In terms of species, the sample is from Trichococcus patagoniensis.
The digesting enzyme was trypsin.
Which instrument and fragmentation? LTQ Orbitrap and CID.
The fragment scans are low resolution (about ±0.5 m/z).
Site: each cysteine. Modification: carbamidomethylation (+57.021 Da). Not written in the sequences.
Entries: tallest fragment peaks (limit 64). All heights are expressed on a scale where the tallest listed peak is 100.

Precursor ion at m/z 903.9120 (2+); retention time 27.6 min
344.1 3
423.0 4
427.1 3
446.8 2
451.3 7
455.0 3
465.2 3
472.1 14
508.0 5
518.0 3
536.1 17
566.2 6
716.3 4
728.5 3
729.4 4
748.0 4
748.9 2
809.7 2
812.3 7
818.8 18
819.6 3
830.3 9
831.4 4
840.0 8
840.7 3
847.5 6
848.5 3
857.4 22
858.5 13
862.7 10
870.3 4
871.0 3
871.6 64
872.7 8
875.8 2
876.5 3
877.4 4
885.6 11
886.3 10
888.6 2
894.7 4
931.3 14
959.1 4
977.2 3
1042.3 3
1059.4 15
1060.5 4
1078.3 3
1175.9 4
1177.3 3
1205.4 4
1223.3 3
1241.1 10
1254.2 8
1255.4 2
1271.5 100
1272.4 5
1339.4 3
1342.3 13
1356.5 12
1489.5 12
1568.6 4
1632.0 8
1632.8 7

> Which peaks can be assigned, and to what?
y3 at 451.3, y4 at 566.2, y5 at 729.4, y6 at 830.3, y7 at 931.3, y8 at 1059.4, y10 at 1271.5, y11 at 1342.3, y12 at 1489.5, y13++ at 818.8, y14++ at 847.5, b4 at 465.2, b5 at 536.1, b7 at 748.0, b8 at 876.5, b9 at 977.2, b10 at 1078.3, b12 at 1356.5, y6-H2O at 812.3, b5-H2O at 518.0, b11-H2O at 1223.3, b12-NH3 at 1339.4, a5 at 508.0, b7 M+1 at 748.9, y6 M+1 at 831.4, y10 M+1 at 1272.4

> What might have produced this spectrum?
* IGM[Oxidation]M[Oxidation]APDQTTYDYLR (prob. 0.99)